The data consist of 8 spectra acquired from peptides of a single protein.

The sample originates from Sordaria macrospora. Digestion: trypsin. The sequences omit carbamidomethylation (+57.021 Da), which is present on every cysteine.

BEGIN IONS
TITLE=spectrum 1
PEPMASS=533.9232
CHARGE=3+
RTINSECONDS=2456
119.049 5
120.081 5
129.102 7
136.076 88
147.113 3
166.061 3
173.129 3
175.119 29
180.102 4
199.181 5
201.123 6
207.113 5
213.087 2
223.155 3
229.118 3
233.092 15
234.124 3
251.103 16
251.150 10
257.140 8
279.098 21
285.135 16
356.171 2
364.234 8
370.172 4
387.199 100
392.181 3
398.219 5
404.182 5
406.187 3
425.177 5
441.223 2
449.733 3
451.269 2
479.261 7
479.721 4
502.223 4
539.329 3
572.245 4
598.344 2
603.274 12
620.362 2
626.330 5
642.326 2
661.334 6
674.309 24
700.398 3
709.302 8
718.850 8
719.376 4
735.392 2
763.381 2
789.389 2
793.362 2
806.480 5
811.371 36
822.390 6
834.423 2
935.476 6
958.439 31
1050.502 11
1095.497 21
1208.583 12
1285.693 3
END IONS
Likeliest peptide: YDILHFHATDPDR 0.99
Peak annotations:
m/z 175.119: y1
m/z 387.199: y3
m/z 502.223: y4
m/z 603.274: y5
m/z 674.309: y6
m/z 811.371: y7
m/z 406.187: y7^2
m/z 958.439: y8
m/z 479.721: y8^2
m/z 1095.497: y9
m/z 1208.583: y10
m/z 661.334: y11^2
m/z 441.223: y11^3
m/z 718.850: y12^2
m/z 279.098: b2
m/z 392.181: b3
m/z 642.326: b5
m/z 789.389: b6
m/z 370.172: y3-NH3
m/z 793.362: y7-H2O
m/z 251.103: a2
m/z 201.123: internal-DI-CO
m/z 213.087: internal-DP
m/z 223.155: internal-LH-CO
m/z 229.118: internal-DI
m/z 251.150: internal-LH
m/z 257.140: internal-HF-CO
m/z 285.135: internal-HF
m/z 356.171: internal-FHA
m/z 364.234: internal-ILH
m/z 398.219: internal-LHF
m/z 425.177: internal-HATD
m/z 479.261: internal-DILH
m/z 120.081: immonium F
m/z 136.076: immonium Y

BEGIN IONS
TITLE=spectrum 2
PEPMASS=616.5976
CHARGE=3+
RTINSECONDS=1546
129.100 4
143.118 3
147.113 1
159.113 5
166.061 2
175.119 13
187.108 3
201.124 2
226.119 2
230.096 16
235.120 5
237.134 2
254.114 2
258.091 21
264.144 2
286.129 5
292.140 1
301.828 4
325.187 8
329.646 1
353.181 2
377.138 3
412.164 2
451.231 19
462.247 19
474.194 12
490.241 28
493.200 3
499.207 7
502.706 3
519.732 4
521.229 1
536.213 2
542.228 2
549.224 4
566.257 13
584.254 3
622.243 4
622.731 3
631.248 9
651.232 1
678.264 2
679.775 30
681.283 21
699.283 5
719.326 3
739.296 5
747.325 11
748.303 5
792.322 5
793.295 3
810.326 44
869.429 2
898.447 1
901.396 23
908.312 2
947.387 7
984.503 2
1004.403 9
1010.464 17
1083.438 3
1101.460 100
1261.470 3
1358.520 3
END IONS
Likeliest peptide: (pyro)-QAAVHPCPGHEDDFER 0.99
Peak annotations:
m/z 175.119: y1
m/z 451.231: y3
m/z 226.119: y3^2
m/z 566.257: y4
m/z 681.283: y5
m/z 810.326: y6
m/z 947.387: y7
m/z 474.194: y7^2
m/z 1004.403: y8
m/z 502.706: y8^2
m/z 1101.460: y9
m/z 631.248: y10^2
m/z 679.775: y11^2
m/z 748.303: y12^2
m/z 254.114: b3
m/z 353.181: b4
m/z 490.241: b5
m/z 747.325: b7
m/z 901.396: b9
m/z 519.732: b10^2
m/z 584.254: b11^2
m/z 699.283: b13^2
m/z 549.224: y4-NH3
m/z 792.322: y6-H2O
m/z 793.295: y6-NH3
m/z 1083.438: y9-H2O
m/z 542.228: y9-H2O^2
m/z 622.243: y10-H2O^2
m/z 622.731: y10-NH3^2
m/z 739.296: y12-H2O^2
m/z 325.187: a4
m/z 462.247: a5
m/z 719.326: a7
m/z 230.096: internal-PC-CO
m/z 235.120: internal-HP
m/z 237.134: internal-VH
m/z 258.091: internal-PC
m/z 292.140: internal-PGH
m/z 412.164: internal-PCPG
m/z 536.213: internal-PGHED
m/z 651.232: internal-PGHEDD
m/z 678.264: internal-PCPGHE

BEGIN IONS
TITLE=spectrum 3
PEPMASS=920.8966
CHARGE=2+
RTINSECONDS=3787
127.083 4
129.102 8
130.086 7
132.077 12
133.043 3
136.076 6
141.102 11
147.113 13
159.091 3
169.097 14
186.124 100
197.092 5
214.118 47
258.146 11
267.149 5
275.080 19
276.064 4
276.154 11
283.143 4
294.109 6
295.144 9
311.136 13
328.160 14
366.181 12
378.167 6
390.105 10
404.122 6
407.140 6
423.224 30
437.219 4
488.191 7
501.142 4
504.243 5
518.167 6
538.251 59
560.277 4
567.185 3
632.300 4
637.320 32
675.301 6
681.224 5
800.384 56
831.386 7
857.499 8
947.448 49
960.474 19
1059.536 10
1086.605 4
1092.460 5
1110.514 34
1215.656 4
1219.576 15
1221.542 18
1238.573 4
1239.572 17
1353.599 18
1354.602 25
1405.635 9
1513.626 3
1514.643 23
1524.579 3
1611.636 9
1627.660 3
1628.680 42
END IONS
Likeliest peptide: NVNCDQYFYVDFEK 0.99
Peak annotations:
m/z 147.113: y1
m/z 276.154: y2
m/z 423.224: y3
m/z 538.251: y4
m/z 637.320: y5
m/z 800.384: y6
m/z 947.448: y7
m/z 1110.514: y8
m/z 1238.573: y9
m/z 1353.599: y10
m/z 1513.626: y11
m/z 1627.660: y12
m/z 214.118: b2
m/z 328.160: b3
m/z 488.191: b4
m/z 129.102: y1-H2O
m/z 130.086: y1-NH3
m/z 258.146: y2-H2O
m/z 1221.542: y9-NH3
m/z 197.092: b2-NH3
m/z 311.136: b3-NH3
m/z 186.124: a2
m/z 275.080: internal-NC
m/z 276.064: internal-CD
m/z 378.167: internal-YVD
m/z 390.105: internal-NCD
m/z 404.122: internal-CDQ
m/z 518.167: internal-NCDQ
m/z 567.185: internal-CDQY
m/z 133.043: immonium C(cam)
m/z 136.076: immonium Y
m/z 1354.602: y10+i

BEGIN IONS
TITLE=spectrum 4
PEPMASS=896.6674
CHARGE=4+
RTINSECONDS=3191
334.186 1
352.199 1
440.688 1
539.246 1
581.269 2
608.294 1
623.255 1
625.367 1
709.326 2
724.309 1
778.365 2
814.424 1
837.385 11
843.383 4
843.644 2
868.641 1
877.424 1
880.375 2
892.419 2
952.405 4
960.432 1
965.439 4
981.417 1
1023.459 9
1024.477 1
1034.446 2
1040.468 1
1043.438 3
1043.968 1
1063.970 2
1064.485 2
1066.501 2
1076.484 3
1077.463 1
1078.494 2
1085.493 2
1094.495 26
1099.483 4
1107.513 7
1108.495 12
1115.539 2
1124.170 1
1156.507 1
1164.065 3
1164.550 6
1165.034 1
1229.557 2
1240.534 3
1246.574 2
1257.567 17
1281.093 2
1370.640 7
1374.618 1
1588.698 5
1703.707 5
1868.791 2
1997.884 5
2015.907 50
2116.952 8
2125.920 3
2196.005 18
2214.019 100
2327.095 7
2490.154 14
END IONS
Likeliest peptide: ITHNDGAQWAYLPTPSKDEFGRFPCSSSGTEK 0.99
Peak annotations:
m/z 608.294: y6
m/z 952.405: y9
m/z 1099.483: y10
m/z 1588.698: y14
m/z 1703.707: y15
m/z 2015.907: y18
m/z 2116.952: y19
m/z 2214.019: y20
m/z 1107.513: y20^2
m/z 2327.095: y21
m/z 1164.065: y21^2
m/z 2490.154: y22
m/z 1281.093: y23^2
m/z 352.199: b3
m/z 581.269: b5
m/z 709.326: b7
m/z 837.385: b8
m/z 1023.459: b9
m/z 1094.495: b10
m/z 1257.567: b11
m/z 1370.640: b12
m/z 1165.034: b21^2
m/z 1997.884: y18-H2O
m/z 2196.005: y20-H2O
m/z 334.186: b3-H2O
m/z 1076.484: b10-H2O
m/z 1077.463: b10-NH3
m/z 539.246: b10-NH3^2
m/z 1240.534: b11-NH3
m/z 1066.501: a10
m/z 892.419: prec-NH3^4

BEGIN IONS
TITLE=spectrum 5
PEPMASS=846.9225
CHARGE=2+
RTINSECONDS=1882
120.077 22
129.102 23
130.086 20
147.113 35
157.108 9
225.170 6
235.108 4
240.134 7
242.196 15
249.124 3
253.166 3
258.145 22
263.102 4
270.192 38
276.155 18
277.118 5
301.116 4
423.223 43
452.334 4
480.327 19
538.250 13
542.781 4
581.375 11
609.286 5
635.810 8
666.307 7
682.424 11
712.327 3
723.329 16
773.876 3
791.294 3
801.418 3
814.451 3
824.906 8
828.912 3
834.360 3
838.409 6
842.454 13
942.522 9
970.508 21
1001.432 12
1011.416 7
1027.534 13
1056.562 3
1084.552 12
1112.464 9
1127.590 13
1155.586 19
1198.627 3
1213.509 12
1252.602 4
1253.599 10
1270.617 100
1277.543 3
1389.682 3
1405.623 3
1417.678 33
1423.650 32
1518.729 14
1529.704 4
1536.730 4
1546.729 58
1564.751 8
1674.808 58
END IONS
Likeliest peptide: RIPLTTCQGGADFEK 0.99
Peak annotations:
m/z 147.113: y1
m/z 276.155: y2
m/z 423.223: y3
m/z 538.250: y4
m/z 609.286: y5
m/z 666.307: y6
m/z 723.329: y7
m/z 1011.416: y9
m/z 1112.464: y10
m/z 1213.509: y11
m/z 1423.650: y13
m/z 712.327: y13^2
m/z 1536.730: y14
m/z 270.192: b2
m/z 480.327: b4
m/z 581.375: b5
m/z 682.424: b6
m/z 842.454: b7
m/z 970.508: b8
m/z 1027.534: b9
m/z 1084.552: b10
m/z 542.781: b10^2
m/z 1155.586: b11
m/z 1270.617: b12
m/z 635.810: b12^2
m/z 1417.678: b13
m/z 1546.729: b14
m/z 129.102: y1-H2O
m/z 130.086: y1-NH3
m/z 258.145: y2-H2O
m/z 834.360: y8-NH3
m/z 1518.729: y14-H2O
m/z 253.166: b2-NH3
m/z 1252.602: b12-H2O
m/z 1253.599: b12-NH3
m/z 1529.704: b14-NH3
m/z 242.196: a2
m/z 452.334: a4
m/z 942.522: a8
m/z 1056.562: a10
m/z 1127.590: a11
m/z 1389.682: a13
m/z 838.409: prec-NH3^2
m/z 235.108: internal-DF-CO
m/z 249.124: internal-FE-CO
m/z 263.102: internal-DF
m/z 277.118: internal-FE
m/z 301.116: internal-GGAD

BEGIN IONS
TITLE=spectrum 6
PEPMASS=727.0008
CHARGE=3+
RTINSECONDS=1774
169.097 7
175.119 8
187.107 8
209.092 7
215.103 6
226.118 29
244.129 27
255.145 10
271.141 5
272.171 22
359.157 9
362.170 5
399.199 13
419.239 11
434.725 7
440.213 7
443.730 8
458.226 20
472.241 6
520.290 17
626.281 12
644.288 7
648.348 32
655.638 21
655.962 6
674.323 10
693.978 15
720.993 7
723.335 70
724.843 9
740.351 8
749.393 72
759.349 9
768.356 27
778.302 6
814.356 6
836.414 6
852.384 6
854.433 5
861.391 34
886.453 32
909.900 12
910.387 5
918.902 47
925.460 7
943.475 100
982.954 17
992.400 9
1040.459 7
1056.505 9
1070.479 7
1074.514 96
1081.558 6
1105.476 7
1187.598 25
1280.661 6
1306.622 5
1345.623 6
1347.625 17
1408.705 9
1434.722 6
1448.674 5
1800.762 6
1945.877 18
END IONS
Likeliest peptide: VDKDGESTCIMGHTQTFPR 0.99
Peak annotations:
m/z 175.119: y1
m/z 272.171: y2
m/z 419.239: y3
m/z 520.290: y4
m/z 648.348: y5
m/z 749.393: y6
m/z 886.453: y7
m/z 443.730: y7^2
m/z 943.475: y8
m/z 472.241: y8^2
m/z 1074.514: y9
m/z 1187.598: y10
m/z 1347.625: y11
m/z 674.323: y11^2
m/z 1448.674: y12
m/z 724.843: y12^2
m/z 768.356: y13^2
m/z 861.391: y15^2
m/z 918.902: y16^2
m/z 982.954: y17^2
m/z 655.638: y17^3
m/z 1040.459: y18^2
m/z 693.978: y18^3
m/z 215.103: b2
m/z 458.226: b4
m/z 644.288: b6
m/z 992.400: b9
m/z 1105.476: b10
m/z 255.145: y2-NH3
m/z 434.725: y7-H2O^2
m/z 925.460: y8-H2O
m/z 1056.505: y9-H2O
m/z 759.349: y13-H2O^2
m/z 852.384: y15-H2O^2
m/z 909.900: y16-H2O^2
m/z 910.387: y16-NH3^2
m/z 440.213: b4-H2O
m/z 626.281: b6-H2O
m/z 814.356: b8-H2O
m/z 187.107: a2
m/z 720.993: prec-H2O^3
m/z 244.129: internal-DK
m/z 359.157: internal-DKD

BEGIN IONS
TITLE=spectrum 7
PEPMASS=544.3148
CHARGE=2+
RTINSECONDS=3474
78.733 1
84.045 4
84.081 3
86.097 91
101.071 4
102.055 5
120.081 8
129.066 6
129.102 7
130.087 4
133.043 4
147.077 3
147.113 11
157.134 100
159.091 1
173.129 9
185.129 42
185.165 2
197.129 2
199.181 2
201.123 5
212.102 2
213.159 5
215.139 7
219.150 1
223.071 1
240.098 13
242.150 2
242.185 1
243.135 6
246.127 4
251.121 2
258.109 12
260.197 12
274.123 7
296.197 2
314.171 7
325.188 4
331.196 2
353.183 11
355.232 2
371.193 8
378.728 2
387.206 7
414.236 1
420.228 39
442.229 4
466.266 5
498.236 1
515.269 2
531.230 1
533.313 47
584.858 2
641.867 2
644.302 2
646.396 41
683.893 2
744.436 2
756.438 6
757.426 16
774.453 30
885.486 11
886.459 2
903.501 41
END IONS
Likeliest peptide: ALEQILCLK 0.99
Peak annotations:
m/z 147.113: y1
m/z 260.197: y2
m/z 420.228: y3
m/z 533.313: y4
m/z 646.396: y5
m/z 774.453: y6
m/z 903.501: y7
m/z 185.129: b2
m/z 314.171: b3
m/z 442.229: b4
m/z 129.102: y1-H2O
m/z 130.087: y1-NH3
m/z 242.185: y2-H2O
m/z 757.426: y6-NH3
m/z 885.486: y7-H2O
m/z 157.134: a2
m/z 414.236: a4
m/z 215.139: internal-LE-CO
m/z 240.098: internal-EQ-H2O
m/z 242.150: internal-QI
m/z 243.135: internal-LE
m/z 246.127: internal-LC-CO
m/z 258.109: internal-EQ
m/z 274.123: internal-LC
m/z 353.183: internal-LEQ-H2O
m/z 355.232: internal-QIL
m/z 371.193: internal-LEQ
m/z 387.206: internal-ILC
m/z 84.045: immonium E-H2O
m/z 84.081: immonium K-NH3
m/z 86.097: immonium L/I
m/z 101.071: immonium Q
m/z 102.055: immonium E
m/z 133.043: immonium C(cam)

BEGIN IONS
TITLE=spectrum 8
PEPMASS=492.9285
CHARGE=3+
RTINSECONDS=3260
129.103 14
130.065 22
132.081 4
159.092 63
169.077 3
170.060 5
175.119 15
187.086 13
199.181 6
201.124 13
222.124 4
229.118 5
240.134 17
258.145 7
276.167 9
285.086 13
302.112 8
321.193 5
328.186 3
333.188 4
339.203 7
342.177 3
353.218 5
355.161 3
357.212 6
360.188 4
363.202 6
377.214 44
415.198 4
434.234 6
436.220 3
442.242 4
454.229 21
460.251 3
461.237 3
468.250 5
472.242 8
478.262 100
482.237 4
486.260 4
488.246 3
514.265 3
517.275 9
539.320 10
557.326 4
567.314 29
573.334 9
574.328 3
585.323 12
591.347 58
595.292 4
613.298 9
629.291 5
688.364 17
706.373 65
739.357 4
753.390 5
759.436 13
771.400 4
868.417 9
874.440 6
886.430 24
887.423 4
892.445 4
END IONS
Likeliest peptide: EKVDIWDLTTTR 0.99
Peak annotations:
m/z 175.119: y1
m/z 276.167: y2
m/z 377.214: y3
m/z 478.262: y4
m/z 591.347: y5
m/z 706.373: y6
m/z 892.445: y7
m/z 258.145: b2
m/z 357.212: b3
m/z 472.242: b4
m/z 585.323: b5
m/z 771.400: b6
m/z 886.430: b7
m/z 360.188: y3-NH3
m/z 460.251: y4-H2O
m/z 461.237: y4-NH3
m/z 573.334: y5-H2O
m/z 688.364: y6-H2O
m/z 874.440: y7-H2O
m/z 240.134: b2-H2O
m/z 339.203: b3-H2O
m/z 454.229: b4-H2O
m/z 567.314: b5-H2O
m/z 753.390: b6-H2O
m/z 868.417: b7-H2O
m/z 557.326: a5
m/z 201.124: internal-DI-CO
m/z 229.118: internal-DI
m/z 302.112: internal-WD
m/z 328.186: internal-VDI
m/z 415.198: internal-DIW
m/z 514.265: internal-VDIW
m/z 159.092: immonium W

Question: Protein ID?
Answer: Vacuolar protein sorting/targeting protein 10 (SMACR_04327, A0A8S9A505).